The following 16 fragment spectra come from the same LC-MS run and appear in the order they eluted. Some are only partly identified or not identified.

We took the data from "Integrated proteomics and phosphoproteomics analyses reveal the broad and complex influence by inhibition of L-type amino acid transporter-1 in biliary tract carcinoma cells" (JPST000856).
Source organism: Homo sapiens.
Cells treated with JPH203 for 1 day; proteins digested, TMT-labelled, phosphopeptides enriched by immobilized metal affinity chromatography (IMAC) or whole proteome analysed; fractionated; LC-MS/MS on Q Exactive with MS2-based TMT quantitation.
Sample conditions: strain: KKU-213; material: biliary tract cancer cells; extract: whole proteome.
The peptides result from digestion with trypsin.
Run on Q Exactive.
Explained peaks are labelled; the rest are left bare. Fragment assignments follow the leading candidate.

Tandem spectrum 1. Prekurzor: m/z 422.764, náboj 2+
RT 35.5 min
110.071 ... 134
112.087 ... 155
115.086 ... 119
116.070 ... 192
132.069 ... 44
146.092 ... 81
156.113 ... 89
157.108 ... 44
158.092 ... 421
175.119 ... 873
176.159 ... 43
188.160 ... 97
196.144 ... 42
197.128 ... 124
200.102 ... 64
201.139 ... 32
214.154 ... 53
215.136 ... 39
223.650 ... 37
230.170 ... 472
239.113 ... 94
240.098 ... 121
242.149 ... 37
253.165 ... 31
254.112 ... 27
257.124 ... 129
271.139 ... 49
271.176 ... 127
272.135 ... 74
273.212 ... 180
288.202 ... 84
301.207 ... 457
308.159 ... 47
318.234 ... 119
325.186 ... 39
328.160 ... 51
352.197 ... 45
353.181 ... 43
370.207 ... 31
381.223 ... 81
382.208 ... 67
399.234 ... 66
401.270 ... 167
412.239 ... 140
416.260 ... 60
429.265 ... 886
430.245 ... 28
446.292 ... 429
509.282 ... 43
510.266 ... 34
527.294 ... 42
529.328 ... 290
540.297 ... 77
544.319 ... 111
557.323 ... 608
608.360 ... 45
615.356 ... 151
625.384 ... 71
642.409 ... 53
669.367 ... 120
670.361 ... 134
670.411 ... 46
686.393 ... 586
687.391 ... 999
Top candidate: unknown

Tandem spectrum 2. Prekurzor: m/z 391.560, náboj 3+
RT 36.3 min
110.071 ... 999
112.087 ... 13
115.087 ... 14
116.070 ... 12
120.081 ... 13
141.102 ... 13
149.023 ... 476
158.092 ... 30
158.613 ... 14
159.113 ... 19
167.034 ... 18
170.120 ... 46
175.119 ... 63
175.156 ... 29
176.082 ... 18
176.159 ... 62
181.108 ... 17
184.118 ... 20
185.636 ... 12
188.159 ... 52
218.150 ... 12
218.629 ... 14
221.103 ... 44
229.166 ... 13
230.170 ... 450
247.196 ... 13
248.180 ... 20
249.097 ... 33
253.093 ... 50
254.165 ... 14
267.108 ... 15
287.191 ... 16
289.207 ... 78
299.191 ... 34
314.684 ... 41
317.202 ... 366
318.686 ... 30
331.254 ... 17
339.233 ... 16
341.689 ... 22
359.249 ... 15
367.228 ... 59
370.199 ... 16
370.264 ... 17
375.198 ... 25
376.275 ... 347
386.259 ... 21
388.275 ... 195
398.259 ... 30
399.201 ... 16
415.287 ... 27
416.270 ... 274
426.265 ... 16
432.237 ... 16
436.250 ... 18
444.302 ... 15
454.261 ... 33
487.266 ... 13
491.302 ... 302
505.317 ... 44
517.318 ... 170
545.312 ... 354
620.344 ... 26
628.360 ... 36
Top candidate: no confident match

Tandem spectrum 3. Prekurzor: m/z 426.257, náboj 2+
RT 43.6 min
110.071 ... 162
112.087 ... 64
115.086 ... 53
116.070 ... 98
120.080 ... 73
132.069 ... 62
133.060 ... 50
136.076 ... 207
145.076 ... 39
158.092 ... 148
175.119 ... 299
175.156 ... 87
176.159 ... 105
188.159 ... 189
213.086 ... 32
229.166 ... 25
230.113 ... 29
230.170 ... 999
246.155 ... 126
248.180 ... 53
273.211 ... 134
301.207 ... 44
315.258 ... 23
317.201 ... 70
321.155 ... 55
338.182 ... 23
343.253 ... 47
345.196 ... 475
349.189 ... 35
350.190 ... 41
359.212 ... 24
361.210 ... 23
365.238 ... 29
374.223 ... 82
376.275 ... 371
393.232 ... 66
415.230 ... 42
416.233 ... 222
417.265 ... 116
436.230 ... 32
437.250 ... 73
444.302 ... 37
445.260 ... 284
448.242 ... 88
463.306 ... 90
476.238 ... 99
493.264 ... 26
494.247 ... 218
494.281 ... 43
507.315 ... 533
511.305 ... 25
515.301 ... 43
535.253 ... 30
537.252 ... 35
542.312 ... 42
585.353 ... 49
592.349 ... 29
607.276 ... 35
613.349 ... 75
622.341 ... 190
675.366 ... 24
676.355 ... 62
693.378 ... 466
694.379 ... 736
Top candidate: no reliable match

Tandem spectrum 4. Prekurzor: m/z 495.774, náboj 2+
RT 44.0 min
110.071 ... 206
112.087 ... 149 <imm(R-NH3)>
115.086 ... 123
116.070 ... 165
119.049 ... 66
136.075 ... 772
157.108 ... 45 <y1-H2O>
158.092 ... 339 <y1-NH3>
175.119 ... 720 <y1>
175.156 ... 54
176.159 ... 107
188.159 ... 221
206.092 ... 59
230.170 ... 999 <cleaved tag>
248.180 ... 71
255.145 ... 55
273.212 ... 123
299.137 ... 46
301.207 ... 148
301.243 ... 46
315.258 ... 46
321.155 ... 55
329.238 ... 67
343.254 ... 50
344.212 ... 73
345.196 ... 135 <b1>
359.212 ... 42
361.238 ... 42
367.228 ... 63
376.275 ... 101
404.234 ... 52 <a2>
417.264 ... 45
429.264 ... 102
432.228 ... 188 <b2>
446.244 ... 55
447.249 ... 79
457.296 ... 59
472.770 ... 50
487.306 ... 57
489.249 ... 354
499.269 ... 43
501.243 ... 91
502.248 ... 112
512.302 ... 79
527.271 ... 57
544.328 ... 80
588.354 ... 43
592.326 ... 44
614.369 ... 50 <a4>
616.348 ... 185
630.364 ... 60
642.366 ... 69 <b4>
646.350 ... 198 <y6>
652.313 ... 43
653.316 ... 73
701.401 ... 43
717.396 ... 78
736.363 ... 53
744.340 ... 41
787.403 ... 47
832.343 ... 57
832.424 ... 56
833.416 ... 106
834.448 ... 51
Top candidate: (tmt)-DSPLSSR (uncertain, 55%)

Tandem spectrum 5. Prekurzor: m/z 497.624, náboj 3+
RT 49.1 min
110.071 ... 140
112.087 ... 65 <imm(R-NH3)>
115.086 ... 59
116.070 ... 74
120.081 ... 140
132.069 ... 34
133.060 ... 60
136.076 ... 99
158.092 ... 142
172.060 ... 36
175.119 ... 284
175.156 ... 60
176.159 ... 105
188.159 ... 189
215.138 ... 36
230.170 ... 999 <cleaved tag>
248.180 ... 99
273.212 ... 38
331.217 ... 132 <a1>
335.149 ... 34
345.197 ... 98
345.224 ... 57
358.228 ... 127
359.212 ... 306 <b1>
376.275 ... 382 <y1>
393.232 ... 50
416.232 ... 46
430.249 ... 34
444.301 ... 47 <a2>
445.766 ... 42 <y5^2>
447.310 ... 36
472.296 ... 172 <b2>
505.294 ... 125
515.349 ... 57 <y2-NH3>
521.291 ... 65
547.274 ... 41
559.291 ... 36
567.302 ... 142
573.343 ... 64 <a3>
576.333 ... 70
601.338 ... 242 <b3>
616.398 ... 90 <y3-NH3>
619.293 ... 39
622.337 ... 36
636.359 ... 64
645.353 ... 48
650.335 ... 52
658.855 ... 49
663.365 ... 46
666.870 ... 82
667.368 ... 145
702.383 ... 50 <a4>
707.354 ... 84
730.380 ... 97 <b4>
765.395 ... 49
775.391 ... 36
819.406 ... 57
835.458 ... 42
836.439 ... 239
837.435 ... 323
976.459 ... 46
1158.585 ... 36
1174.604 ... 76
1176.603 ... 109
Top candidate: (tmt)-ELEEQTRK(tmt) (favoured, 70%)

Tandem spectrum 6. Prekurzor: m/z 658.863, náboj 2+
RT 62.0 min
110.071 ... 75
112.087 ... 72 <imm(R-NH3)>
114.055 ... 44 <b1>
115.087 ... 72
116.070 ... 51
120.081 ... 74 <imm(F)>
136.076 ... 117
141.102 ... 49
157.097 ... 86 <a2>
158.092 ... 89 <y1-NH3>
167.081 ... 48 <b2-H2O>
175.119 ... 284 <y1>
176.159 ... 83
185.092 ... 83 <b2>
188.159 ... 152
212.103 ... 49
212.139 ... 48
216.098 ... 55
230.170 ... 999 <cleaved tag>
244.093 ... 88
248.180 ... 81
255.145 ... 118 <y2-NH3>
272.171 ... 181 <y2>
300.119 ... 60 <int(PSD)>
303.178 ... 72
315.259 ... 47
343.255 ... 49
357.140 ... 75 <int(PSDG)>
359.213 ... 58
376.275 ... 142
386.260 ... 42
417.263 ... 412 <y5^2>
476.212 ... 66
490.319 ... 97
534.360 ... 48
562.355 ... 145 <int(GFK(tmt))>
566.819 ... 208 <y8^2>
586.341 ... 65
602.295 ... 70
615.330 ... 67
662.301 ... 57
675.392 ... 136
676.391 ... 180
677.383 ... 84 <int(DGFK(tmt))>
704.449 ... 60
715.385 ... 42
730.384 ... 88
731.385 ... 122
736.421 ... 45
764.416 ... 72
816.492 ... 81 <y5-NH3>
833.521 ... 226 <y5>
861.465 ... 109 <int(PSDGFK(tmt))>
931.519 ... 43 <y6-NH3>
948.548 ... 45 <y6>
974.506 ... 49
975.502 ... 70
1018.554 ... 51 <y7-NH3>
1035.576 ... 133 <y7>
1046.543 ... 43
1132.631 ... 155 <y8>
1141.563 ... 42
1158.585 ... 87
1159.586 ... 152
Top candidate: (ac)-AAPSDGFK(tmt)PR (probable, 90%)
From protein: Ribosomal RNA small subunit methyltransferase NEP1 (EMG1, Q92979)
Order not fixed by the main ion series: G6-K8

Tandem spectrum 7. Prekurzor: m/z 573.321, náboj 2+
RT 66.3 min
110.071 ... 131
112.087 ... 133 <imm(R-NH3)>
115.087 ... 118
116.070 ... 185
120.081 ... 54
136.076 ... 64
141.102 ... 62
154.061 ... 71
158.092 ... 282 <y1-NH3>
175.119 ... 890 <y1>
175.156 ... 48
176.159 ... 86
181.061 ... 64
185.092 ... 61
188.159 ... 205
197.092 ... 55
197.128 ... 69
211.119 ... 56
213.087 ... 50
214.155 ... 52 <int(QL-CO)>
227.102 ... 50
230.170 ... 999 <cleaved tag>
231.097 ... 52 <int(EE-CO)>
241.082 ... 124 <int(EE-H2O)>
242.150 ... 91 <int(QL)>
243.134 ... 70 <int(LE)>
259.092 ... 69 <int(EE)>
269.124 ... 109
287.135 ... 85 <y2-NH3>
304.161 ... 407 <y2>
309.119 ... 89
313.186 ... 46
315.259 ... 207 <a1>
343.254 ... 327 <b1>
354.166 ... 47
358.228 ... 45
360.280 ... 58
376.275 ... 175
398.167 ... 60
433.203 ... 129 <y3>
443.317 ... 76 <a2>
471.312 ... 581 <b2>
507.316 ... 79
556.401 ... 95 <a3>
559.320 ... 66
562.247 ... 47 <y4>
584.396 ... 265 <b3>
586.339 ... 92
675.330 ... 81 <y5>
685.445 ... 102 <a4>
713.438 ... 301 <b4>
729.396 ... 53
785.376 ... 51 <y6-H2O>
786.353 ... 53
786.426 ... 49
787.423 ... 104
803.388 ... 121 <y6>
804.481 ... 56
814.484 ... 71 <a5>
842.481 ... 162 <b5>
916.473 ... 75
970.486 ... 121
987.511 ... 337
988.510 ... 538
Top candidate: (tmt)-LQLEEER (probable, 90%)
Order not fixed by the main ion series: none

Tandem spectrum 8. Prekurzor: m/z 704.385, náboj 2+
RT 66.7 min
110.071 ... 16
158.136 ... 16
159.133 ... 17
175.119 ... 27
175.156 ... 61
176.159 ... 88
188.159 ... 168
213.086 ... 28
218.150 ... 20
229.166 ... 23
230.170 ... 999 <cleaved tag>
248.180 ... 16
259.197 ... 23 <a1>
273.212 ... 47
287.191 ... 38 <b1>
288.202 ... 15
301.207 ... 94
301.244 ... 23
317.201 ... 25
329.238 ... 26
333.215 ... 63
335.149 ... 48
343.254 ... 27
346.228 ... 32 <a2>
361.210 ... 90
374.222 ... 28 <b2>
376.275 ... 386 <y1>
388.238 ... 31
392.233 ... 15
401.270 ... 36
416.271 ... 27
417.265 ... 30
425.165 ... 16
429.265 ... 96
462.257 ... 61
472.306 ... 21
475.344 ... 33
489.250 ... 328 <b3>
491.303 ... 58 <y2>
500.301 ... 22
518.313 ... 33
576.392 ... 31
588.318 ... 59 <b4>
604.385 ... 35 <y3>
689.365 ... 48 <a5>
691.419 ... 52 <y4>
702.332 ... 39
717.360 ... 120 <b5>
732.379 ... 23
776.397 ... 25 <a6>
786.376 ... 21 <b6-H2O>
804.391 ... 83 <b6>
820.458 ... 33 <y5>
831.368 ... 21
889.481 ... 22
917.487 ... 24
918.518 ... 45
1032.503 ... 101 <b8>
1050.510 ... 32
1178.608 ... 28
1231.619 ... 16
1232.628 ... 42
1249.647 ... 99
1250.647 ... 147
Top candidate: (tmt)-GSDVESLDK(tmt) (probable, 90%)
From protein: ATP-dependent zinc metalloprotease YME1L1 (YME1L1, Q96TA2)
Order not fixed by the main ion series: none

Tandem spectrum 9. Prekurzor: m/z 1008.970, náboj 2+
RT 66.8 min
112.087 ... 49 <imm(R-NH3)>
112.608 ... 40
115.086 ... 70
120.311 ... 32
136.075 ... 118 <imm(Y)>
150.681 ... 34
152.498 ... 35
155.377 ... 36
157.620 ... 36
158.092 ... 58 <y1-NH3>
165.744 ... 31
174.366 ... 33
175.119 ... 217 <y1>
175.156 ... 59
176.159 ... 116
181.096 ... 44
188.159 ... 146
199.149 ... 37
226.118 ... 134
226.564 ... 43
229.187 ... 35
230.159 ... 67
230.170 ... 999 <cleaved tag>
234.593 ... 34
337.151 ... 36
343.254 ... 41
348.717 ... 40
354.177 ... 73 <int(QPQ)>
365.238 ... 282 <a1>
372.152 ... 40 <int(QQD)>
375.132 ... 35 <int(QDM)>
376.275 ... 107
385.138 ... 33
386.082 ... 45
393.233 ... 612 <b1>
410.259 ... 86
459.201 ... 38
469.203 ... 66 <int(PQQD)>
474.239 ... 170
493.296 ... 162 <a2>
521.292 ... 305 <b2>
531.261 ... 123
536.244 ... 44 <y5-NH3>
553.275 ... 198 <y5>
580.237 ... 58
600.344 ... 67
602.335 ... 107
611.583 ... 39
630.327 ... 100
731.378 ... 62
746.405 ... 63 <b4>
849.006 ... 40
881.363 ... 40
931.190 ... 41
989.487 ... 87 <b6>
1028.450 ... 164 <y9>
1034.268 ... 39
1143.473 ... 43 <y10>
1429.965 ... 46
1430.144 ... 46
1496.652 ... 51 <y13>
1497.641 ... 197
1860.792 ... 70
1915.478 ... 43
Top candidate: (tmt)-YQPQQDMSQEGYGTR (probable, 85%)
From protein: AT-rich interactive domain-containing protein 1B (ARID1B, Q8NFD5)
Order not fixed by the main ion series: P3-Q4, M7-E10, G11-T14

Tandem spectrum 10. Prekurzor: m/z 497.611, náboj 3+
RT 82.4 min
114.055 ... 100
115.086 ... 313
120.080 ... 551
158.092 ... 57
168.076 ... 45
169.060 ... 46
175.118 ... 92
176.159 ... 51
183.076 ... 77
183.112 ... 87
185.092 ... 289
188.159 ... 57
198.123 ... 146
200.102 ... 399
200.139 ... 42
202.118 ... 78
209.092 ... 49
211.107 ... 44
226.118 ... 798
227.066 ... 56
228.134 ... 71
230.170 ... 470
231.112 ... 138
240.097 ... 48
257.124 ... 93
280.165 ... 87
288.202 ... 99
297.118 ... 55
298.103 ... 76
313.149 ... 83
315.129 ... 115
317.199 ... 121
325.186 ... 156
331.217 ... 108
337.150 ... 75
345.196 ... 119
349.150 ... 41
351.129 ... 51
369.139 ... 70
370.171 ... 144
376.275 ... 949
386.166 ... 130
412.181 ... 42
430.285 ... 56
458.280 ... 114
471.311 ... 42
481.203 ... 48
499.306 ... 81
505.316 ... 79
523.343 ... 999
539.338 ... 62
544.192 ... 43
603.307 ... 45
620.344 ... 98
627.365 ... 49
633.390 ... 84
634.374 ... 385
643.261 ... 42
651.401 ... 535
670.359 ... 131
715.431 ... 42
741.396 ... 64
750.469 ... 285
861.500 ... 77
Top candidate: unknown

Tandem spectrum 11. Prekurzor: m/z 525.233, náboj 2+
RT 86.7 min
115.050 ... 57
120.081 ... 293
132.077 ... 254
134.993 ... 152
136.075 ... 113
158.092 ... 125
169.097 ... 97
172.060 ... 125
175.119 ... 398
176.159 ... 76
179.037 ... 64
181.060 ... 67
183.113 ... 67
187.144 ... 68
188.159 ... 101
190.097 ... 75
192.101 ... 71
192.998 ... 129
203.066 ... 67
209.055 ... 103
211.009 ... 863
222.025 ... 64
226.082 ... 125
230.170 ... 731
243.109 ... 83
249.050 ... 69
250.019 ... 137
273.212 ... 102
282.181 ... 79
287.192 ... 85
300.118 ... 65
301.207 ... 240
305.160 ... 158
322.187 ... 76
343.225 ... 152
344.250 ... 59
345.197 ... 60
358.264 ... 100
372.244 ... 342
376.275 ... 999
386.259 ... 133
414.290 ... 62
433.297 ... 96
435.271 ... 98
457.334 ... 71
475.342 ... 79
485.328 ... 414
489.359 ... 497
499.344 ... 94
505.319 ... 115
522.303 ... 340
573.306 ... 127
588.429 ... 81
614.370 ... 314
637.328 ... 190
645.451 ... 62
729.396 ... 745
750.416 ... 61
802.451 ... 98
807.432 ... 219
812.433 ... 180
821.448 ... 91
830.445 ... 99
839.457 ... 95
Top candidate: unassigned

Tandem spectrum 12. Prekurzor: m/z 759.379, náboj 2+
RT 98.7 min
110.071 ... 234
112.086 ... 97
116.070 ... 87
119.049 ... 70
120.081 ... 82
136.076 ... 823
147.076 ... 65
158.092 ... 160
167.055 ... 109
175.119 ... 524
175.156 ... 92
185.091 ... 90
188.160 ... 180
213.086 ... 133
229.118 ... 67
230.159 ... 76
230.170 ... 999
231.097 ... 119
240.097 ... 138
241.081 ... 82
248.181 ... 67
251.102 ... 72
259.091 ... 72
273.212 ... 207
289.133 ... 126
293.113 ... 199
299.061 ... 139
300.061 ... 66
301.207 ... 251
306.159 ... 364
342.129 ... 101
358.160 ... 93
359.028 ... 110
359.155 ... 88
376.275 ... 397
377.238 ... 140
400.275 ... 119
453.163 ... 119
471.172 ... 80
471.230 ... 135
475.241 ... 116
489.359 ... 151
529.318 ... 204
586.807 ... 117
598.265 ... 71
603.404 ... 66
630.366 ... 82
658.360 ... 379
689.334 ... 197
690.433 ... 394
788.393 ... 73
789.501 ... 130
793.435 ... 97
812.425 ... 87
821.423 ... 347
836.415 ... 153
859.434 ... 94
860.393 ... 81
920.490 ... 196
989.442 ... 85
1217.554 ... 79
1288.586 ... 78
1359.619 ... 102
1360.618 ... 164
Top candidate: not identified

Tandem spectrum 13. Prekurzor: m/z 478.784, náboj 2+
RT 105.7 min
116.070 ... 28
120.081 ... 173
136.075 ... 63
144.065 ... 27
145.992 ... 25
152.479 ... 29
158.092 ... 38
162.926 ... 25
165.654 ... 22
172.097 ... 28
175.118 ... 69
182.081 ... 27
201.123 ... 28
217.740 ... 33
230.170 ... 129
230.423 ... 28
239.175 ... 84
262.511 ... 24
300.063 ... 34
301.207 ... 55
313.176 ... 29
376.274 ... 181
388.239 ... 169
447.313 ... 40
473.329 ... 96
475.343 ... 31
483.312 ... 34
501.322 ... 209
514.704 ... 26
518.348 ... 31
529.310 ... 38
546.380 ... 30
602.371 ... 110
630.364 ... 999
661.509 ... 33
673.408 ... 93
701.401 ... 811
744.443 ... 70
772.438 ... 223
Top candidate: none found

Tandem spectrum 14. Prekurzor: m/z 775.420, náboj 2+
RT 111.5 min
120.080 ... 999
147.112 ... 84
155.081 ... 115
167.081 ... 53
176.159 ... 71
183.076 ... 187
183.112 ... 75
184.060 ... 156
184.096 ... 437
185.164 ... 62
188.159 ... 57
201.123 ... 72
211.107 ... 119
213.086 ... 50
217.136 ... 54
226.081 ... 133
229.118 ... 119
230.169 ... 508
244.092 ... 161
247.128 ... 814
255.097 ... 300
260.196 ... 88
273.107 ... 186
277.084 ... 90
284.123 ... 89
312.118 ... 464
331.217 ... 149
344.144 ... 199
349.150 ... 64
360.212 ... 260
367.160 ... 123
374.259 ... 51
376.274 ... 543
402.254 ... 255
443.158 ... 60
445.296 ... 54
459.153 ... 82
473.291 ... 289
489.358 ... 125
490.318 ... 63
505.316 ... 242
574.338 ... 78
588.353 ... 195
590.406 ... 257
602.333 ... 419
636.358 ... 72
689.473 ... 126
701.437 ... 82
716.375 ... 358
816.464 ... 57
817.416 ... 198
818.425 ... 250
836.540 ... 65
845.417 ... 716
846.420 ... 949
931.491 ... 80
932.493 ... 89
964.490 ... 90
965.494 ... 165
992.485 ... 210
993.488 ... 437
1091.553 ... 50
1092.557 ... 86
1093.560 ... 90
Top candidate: unidentified

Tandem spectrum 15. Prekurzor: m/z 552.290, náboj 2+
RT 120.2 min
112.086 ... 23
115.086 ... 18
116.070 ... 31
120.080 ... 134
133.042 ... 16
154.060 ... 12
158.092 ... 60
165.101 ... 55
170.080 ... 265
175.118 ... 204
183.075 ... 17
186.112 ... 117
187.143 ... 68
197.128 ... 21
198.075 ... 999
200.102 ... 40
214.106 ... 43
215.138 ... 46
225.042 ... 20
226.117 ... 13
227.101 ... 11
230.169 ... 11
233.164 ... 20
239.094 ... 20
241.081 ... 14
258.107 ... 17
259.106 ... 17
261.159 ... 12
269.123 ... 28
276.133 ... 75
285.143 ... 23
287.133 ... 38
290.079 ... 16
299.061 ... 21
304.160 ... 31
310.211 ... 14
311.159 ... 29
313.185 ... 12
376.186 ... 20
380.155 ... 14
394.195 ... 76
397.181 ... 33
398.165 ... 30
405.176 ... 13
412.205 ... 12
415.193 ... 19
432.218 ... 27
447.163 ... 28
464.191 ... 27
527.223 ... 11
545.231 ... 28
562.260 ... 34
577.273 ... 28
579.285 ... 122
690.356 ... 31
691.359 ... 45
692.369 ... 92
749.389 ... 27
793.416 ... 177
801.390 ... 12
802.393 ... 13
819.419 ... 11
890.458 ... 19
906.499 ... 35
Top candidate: unidentified

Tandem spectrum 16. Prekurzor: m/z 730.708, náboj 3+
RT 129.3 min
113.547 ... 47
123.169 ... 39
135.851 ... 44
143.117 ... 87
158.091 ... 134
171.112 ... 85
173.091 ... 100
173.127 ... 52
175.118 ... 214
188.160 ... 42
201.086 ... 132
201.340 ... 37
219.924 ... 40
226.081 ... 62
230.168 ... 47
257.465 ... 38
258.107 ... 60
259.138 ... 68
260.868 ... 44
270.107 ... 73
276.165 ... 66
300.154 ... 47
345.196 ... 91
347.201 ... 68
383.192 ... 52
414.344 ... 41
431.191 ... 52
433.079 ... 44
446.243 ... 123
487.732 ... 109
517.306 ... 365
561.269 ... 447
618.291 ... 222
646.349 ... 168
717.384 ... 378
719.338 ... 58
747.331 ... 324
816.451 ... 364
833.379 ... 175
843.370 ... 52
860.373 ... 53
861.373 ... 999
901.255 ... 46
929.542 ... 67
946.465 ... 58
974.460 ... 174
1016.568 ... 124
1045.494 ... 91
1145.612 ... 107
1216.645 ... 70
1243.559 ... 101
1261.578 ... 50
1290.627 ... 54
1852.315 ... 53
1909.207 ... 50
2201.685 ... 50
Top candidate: unidentified